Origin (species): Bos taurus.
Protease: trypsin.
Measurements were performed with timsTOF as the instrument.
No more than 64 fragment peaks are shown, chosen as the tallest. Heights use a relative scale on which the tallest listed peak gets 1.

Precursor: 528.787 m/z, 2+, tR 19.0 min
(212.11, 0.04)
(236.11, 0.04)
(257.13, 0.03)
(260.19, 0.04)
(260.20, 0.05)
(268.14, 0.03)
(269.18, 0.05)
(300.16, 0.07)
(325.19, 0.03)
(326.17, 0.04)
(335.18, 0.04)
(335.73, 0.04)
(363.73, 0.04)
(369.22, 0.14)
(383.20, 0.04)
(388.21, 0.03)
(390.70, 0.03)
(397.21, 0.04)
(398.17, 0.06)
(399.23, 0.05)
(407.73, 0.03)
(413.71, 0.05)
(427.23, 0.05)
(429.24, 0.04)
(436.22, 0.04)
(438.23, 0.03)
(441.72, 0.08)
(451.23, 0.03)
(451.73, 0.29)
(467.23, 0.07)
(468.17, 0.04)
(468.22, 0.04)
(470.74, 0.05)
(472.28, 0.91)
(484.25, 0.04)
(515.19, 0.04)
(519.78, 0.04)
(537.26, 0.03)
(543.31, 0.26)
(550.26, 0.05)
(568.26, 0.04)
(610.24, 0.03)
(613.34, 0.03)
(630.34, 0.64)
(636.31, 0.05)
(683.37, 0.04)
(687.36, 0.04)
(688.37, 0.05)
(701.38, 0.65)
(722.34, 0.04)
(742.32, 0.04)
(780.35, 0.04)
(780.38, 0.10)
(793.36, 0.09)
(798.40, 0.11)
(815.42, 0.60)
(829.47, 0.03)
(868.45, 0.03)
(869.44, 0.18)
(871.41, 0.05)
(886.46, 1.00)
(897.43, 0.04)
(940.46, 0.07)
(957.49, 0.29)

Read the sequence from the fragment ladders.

At charge 2+, a precursor m/z of 528.787 gives a neutral mass of 1055.559 Da.

From the C-terminus, the y series, with water plus one proton (19.018) as its origin:
y2 260.20: +241.18 = a gap that could be K + L/I
y4 472.28: +212.08 = a gap that could be D + P
y5 543.31: +71.03 = A
y6 630.34: +87.03 = S
y7 701.38: +71.04 = A
y8 815.42: +114.04 = N
y9 886.46: +71.04 = A
y10 957.49: +71.03 = A
Final y -> MH+: 99.08 = V

What the steps support is VAANASA[212.08][241.18]; they leave the rest open.

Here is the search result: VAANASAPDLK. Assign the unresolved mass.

212.08 Da is PD, whose residues add up to 212.080.
241.18 Da is LK, whose residues add up to 241.179.
The peptide's calculated mass is 1055.561 Da.

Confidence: high, 99%
Assigned peaks: y2 at 260.20 | PDL internal at 326.17 | APDL internal at 397.21 | b5 at 427.23 | y10-17^2+ at 470.74 | y4 at 472.28 | prec-18^2+ at 519.78 | y5 at 543.31 | b7-17 at 568.26 | y6 at 630.34 | y7-18 at 683.37 | y7 at 701.38 | b9-17 at 780.35 | y8-17 at 798.40 | y8 at 815.42 | y9-18 at 868.45 | y9-17 at 869.44 | y9 at 886.46 | y10-17 at 940.46 | y10 at 957.49